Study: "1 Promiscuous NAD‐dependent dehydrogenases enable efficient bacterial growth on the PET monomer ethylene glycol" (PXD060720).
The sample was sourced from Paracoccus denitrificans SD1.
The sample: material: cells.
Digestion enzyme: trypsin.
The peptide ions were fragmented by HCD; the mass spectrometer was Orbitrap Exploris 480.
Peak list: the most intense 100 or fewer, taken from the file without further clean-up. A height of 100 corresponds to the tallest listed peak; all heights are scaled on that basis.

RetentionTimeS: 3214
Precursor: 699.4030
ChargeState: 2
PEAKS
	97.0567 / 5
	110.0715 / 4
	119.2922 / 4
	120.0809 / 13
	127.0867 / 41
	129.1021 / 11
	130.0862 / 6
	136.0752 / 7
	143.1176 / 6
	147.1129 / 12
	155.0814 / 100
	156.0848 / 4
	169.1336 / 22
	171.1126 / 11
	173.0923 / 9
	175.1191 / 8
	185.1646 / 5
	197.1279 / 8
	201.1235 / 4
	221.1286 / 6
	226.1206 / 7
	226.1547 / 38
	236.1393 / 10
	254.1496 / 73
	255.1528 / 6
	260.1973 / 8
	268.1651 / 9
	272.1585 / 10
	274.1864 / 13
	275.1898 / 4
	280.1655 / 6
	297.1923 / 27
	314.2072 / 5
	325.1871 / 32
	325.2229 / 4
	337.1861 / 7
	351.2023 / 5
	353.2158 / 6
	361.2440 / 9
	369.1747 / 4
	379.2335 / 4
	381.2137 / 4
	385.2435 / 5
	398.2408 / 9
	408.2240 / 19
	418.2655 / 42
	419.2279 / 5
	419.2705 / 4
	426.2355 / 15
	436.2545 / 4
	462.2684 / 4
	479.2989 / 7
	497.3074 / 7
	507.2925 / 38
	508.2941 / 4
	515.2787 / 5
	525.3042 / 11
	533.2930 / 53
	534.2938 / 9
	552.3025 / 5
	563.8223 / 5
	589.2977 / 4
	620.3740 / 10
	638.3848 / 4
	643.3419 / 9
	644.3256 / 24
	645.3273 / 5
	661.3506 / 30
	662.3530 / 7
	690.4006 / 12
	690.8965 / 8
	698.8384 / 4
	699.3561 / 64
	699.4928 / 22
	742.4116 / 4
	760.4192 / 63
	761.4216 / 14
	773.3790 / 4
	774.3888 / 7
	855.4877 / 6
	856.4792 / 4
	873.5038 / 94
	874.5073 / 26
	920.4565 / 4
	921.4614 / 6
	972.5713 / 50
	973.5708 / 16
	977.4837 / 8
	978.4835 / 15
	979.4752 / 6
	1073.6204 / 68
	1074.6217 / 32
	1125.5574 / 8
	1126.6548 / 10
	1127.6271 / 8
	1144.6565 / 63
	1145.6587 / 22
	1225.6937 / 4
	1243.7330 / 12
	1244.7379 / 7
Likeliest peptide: GPVATVLVQN[Deamidated]GTLK, very high
Formula: C62H108N16O20 | Precursor mass error: -0.8 ppm | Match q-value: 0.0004
Peak annotations: y1 (147.11), y2 (260.20), y3 (361.24), y4 (418.27), y5 (533.29), y6 (661.35), y7 (760.42), y8 (873.50), y9 (972.57), y10 (1073.62), y11 (1144.66), y12 (1243.73), b2 (155.08), b3 (254.15), b4 (325.19), b5 (426.24), b6 (525.30), b7 (638.38), y1-H2O (129.10), y1-NH3 (130.09), y5-H2O (515.28), y6-H2O (643.34), y6-NH3 (644.33), y7-H2O (742.41), y8-H2O (855.49), y8-NH3 (856.48), y11-H2O (1126.65), y11-NH3 (1127.63), y11-H2O++ (563.82), b3-H2O (236.14), b5-H2O (408.22), b6-H2O (507.29), b7-H2O (620.37), a2 (127.09), a3 (226.15), a4 (297.19), a5 (398.24), a6 (497.31), prec-H2O++ (690.40), int(VA-CO) (143.12), int(PV-CO) (169.13), int(VA) (171.11), int(AT) (173.09), int(PV) (197.13), int(TV) (201.12), int(PVA) (268.17), int(VAT) (272.16), int(TVL) (314.21), int(ATVL) (385.24), b2 isotope (156.08), b3 isotope (255.15), y4 isotope (419.27), b6-H2O isotope (508.29), y5 isotope (534.29), y6-NH3 isotope (645.33), y6 isotope (662.35), prec-H2O++ isotope (690.90), y7 isotope (761.42), y8 isotope (874.51), y9 isotope (973.57), y10 isotope (1074.62), y11 isotope (1145.66), y12 isotope (1244.74)